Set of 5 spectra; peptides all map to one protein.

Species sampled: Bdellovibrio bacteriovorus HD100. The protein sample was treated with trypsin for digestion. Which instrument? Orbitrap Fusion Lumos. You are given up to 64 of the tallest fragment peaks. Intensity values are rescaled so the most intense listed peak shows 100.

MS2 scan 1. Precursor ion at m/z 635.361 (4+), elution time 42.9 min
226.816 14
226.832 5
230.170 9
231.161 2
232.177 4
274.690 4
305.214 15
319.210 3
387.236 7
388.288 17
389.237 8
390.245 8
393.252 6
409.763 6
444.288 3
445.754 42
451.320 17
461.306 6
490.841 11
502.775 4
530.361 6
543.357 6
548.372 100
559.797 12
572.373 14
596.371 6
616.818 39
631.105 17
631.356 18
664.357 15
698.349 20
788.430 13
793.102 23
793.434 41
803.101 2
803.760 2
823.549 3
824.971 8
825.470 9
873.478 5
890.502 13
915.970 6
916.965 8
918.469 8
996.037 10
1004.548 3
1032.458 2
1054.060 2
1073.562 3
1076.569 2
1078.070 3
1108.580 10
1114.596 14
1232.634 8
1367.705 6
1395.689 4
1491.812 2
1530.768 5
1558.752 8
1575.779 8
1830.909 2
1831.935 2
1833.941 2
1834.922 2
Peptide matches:
1. [TMTpro]-RVTNDNNNYYK[TMTpro]PK[TMTpro] (secure)
Ion assignments: 548.37 y2 | 445.75 b5++ | 616.82 b8++ | 698.35 b9++ | 631.36 precursor-NH3++++ isotope | 451.32 y1 | 631.11 precursor-NH3++++ | 305.21 tag ion | 664.36 b11+++ | 572.37 y4++ | 890.50 b5 | 559.80 b7++ | 490.84 y3++ | 996.04 b11++ | 825.47 y8++ isotope | 1232.63 b8 | 824.97 y8++ | 1558.75 b10 | 543.36 b2-NH3 | 530.36 y2-H2O | 596.37 internal-YK[TMTpro] | 1367.71 a9 | 1530.77 a10 | 873.48 b5-NH3 | 1395.69 b9 | 502.78 b6++ | 274.69 y2++ | 1004.55 b6 | 231.16 b1++

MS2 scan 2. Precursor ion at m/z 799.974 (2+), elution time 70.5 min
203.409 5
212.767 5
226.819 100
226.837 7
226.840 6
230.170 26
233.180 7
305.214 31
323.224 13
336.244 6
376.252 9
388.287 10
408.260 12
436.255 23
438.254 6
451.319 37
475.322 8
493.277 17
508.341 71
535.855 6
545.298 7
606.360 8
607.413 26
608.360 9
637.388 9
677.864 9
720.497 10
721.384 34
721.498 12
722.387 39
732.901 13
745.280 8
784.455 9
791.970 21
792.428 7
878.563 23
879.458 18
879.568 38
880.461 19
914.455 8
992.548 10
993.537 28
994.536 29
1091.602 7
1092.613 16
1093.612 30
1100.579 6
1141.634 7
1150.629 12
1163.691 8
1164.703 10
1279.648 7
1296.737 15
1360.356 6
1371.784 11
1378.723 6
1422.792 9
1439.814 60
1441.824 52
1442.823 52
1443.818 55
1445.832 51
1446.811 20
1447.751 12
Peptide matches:
1. [TMTpro]-MGLDGTLVGK[TMTpro] (secure)
Ion assignments: 508.34 y2 | 451.32 y1 | 721.38 b4 | 305.21 tag ion | 607.41 y3 | 878.56 y6 | 436.26 b1 | 880.46 b6 isotope | 879.46 b6 | 493.28 b2 | 408.26 a1 | 720.50 y4 | 1164.70 y9 isotope | 992.55 b7 | 606.36 b3 | 1163.69 y9 | 1091.60 b8

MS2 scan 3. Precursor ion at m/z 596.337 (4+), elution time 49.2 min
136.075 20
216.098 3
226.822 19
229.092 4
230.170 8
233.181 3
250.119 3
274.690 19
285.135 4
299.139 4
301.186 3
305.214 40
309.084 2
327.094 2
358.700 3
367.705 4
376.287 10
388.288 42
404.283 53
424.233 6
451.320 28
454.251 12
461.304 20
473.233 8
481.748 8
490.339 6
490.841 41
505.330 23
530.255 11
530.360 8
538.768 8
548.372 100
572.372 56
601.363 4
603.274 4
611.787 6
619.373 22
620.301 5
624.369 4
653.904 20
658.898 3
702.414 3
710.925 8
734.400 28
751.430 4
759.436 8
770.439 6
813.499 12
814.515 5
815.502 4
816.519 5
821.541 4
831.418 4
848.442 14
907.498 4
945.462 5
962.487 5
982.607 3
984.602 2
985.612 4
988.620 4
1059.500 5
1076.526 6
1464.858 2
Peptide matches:
1. [TMTpro]-VTNDNNNYYK[TMTpro]PK[TMTpro] (secure)
Ion assignments: 548.37 y2 | 572.37 y4++ | 404.28 b1 | 490.84 y3++ | 305.21 tag ion | 451.32 y1 | 734.40 b4 | 505.33 b2 | 619.37 b3 | 653.90 y5++ | 136.08 imm Y | 274.69 y2++ | 848.44 b5 | 376.29 a1 | 530.36 y2-H2O | 710.93 y6++ | 759.44 y7-NH3++ | 1076.53 b7 | 1059.50 b7-NH3 | 962.49 b6 | 945.46 b6-NH3 | 229.09 internal-NN | 831.42 b5-NH3 | 601.36 b3-H2O | 216.10 internal-TN | 702.41 y6-NH3++

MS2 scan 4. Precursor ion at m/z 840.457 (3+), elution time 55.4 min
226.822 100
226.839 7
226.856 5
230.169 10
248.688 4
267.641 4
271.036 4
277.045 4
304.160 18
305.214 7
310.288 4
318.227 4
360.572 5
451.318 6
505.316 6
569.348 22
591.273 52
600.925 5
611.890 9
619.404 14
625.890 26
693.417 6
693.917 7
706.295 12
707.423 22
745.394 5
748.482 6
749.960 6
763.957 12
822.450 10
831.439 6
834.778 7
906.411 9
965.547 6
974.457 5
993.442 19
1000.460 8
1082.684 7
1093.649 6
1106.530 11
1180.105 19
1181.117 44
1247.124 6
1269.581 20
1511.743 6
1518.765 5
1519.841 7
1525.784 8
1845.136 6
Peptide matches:
1. [TMTpro]-TGK[TMTpro]NQIYISTVDGTEER (secure)
Ion assignments: 591.27 y5 | 625.89 b6++ | 569.35 b5++ | 707.42 b7++ | 1269.58 y11 | 993.44 y9 | 304.16 y2 | 763.96 b8++ | 706.30 y6 | 1106.53 y10 | 906.41 y8 | 305.21 tag ion | 834.78 precursor-NH3+++ | 505.32 b4++

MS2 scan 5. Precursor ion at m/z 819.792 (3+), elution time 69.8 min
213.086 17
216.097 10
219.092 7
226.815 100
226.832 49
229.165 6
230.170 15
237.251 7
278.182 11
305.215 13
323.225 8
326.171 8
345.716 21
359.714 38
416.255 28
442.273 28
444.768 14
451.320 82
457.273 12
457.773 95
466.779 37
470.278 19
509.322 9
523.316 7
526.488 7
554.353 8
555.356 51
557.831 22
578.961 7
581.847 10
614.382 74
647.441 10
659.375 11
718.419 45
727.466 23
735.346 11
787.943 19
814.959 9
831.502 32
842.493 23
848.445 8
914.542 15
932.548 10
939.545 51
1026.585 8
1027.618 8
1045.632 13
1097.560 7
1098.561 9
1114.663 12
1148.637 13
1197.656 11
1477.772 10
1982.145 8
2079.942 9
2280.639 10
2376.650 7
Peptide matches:
1. [TMTpro]-HIYLTISQGNSPDIYK[TMTpro] (secure)
Ion assignments: 457.77 b5-H2O++ | 451.32 y1 | 614.38 y2 | 939.55 y5 | 555.36 b2 | 718.42 b3 | 359.71 b3++ | 466.78 b5++ | 831.50 b4 | 442.27 b1 | 416.26 b4++ | 727.47 y3 | 842.49 y4 | 557.83 b7-H2O++ | 470.28 y5++ | 213.09 internal-PD | 914.54 b5-H2O | 1045.63 b6 | 305.22 tag ion | 1114.66 b7-H2O | 659.38 b9++ | 278.18 b2++ | 216.10 internal-SQ | 932.55 b5 | 1027.62 b6-H2O | 326.17 internal-PDI | 1026.59 y6 | 523.32 b6++

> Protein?
Tol-Pal system protein TolB (tolB, Q6MRB2).

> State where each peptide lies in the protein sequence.
HIYLTISQGNSPDIYK (279-294), MGLDGTLVGK (295-304), TGKNQIYISTVDGTEER (426-442), RVTNDNNNYYKPK (443-455), VTNDNNNYYKPK (444-455).

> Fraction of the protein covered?
Sequence coverage: 56/461 residues, 12%.